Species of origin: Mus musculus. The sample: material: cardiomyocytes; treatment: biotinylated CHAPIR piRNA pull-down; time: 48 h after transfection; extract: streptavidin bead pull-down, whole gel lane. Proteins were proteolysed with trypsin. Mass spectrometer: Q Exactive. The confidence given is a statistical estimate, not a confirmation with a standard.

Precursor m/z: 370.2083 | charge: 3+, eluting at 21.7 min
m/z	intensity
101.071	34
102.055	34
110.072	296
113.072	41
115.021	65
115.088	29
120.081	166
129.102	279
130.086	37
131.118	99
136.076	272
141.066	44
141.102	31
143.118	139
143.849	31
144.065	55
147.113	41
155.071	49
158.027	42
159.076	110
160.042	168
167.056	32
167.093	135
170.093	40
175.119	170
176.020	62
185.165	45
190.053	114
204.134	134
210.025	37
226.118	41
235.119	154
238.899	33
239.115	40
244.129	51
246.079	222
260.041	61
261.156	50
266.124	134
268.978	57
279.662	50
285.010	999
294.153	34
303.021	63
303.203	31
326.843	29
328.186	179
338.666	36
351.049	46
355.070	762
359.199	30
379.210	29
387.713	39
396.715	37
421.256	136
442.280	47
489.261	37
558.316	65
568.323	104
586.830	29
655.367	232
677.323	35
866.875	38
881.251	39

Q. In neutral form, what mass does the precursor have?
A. Evaluating 3 × (m/z − 1.00728) gives 1107.603 Da.

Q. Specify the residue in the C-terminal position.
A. It is arginine (R).

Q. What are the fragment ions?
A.
175.119: y1 +R
421.256: y3 +FV
558.316: y4 +H
279.662: y4++
655.367: y5 +P
328.186: y5++
396.715: y6++ +H
110.072: imm H
120.081: imm F

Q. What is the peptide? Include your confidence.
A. KSTHPHFVR, probable

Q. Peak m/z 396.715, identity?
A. m/z 396.715 represents y6++, namely the last 6 residues (HPHFVR), charge 2+.

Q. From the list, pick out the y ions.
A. y1, y3, y4, y5 and y6.

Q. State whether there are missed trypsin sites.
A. 1 found, after K1.